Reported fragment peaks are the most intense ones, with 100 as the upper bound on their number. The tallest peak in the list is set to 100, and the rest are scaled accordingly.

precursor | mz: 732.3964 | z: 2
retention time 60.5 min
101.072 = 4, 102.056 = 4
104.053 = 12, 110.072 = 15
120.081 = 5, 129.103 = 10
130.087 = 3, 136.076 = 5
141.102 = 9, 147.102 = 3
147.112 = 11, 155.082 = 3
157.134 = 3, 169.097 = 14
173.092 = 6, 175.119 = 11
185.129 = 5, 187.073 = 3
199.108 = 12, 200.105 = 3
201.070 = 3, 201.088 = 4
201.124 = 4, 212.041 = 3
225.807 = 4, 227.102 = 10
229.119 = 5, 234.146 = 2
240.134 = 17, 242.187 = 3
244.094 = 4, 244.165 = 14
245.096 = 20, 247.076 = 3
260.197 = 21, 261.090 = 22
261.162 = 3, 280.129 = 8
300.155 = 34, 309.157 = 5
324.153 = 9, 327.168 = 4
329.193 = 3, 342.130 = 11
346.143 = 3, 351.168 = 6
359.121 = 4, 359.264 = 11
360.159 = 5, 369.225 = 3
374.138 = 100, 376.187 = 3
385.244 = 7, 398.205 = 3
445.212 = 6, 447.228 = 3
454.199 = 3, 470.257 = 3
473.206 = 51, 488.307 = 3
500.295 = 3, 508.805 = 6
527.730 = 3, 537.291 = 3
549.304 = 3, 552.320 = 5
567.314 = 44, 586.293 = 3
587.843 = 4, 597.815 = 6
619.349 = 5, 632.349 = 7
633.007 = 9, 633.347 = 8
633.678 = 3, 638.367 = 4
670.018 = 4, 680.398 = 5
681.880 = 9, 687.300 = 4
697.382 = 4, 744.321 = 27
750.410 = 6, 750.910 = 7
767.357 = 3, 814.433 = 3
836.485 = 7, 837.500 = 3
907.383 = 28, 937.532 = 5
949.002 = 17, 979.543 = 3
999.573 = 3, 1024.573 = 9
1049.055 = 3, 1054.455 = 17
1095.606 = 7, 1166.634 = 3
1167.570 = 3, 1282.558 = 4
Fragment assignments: 147.112 y1 +K, 244.165 y2 +P, 470.257 y4 +PE, 567.314 y5 +P, 680.398 y6 +L, 836.485 y8 +GV, 937.532 y9 +T, 1024.573 y10 +S, 1095.606 y11 +A, 1166.634 y12 +A, 632.349 y13^2+ +P, 201.088 b2 +EA, 129.103 y1-H2O, 130.087 y1-NH3, 549.304 y5-H2O, 280.129 b3-H2O, 351.168 b4-H2O, 102.056 a1, 173.092 a2
First choice: EAPAASTGVLPPEPK
ID confidence: 90%
Modified residues: none; Explained intensity: 18%; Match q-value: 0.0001; From protein: 5'-nucleotidase (CHLRE_03g180600v5, A0A2K3DXR8); Neutral mass: 1462.778 Da

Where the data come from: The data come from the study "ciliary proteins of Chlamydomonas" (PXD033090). The sample comes from Chlamydomonas reinhardtii. Sample details: strain: 21gr (CC-1690, mt+); genotype: wild type; material: cilia. Digestion protease: trypsin. The fragmentation method was HCD, and the measurements were made on Q Exactive HF.